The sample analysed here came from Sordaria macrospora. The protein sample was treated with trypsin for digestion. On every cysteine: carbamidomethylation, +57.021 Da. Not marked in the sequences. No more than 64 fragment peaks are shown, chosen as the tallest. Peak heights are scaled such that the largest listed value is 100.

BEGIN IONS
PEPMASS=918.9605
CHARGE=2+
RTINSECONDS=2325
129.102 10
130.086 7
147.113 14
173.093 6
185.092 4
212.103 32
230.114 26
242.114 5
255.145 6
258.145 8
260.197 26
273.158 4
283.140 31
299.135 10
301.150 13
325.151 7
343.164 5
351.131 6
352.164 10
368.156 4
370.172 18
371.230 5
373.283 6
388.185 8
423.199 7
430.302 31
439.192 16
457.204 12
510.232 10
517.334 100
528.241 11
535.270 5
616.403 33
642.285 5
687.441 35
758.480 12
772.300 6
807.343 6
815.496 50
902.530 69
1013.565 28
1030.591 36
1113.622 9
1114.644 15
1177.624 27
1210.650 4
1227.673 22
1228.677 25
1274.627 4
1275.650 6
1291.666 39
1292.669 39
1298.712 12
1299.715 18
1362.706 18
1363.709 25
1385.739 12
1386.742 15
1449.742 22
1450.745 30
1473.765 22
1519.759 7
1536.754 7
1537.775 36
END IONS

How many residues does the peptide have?
The peptide has 20 residues.

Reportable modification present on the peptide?
Yes. On the peptide: oxidation on M9.

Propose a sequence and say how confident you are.
  GATASSANM(ox)QSGAAVSGLLK [99%]

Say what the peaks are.
517.334	y5+
902.530	y10+
815.496	y9+
1292.669	y13+ 13C
1291.666	y13+
1030.591	y11+
687.441	y7+
616.403	y6+
212.103	b3-H2O+
283.140	b4-H2O+
430.302	y4+
1450.745	y15+ 13C
1013.565	y11-NH3+
1177.624	y12+
230.114	b3+
260.197	y2+
1228.677	y13-CH4SO+ 13C
1363.709	y14+ 13C
1227.673	y13-CH4SO+
1449.742	y15+
370.172	b5-H2O+
1299.715	y14-CH4SO+ 13C
1362.706	y14+
1386.742	y15-CH4SO+ 13C
147.113	y1+
301.150	b4+
758.480	y8+
1385.739	y15-CH4SO+
457.204	b6-H2O+
1298.712	y14-CH4SO+
528.241	b7-H2O+
129.102	y1-H2O+
1113.622	y12-CH4SO+
258.145	internal AVS
388.185	b5+
1536.754	y16+
130.086	y1-NH3+
373.283	y3+
173.093	internal AT
371.230	internal SGLL
642.285	b8-H2O+
273.158	a4+

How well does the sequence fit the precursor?
Theoretical m/z 918.9596; mass error +0.9 ppm.